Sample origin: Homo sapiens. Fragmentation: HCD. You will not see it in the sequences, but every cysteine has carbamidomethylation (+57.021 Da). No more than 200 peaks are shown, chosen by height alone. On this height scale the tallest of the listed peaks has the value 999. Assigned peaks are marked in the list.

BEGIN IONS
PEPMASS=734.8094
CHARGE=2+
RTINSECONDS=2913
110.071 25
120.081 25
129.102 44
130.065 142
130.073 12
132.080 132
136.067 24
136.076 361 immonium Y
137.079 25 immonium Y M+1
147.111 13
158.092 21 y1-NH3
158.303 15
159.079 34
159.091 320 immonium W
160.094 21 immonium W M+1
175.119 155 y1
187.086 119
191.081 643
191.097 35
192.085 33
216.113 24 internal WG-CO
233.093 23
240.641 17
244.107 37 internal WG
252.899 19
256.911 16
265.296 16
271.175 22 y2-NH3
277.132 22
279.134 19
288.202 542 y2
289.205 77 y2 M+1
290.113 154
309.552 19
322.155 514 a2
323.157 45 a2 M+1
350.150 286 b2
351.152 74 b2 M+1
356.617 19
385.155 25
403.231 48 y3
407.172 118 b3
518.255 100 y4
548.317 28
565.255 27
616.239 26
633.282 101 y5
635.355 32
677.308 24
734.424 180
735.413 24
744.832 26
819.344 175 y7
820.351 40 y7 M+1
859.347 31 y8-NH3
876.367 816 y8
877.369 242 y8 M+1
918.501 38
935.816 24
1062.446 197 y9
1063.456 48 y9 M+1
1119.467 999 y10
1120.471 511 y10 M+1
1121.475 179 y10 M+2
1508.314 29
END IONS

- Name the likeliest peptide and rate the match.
  YWGWGGEDDDLR [firm]

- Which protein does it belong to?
  Beta-1,4-galactosyltransferase 4 (B4GALT4, O60513), residues 253 to 264.

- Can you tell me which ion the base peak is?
  m/z 1119.467 corresponds to y10, i.e. the last 10 residues (GWGGEDDDLR), charge 1+.

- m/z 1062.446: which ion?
  Identity of m/z 1062.446: y9 - the last 9 residues (WGGEDDDLR), charge 1+.

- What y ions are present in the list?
  y1, y2, y3, y4, y5, y7, y8, y9 and y10.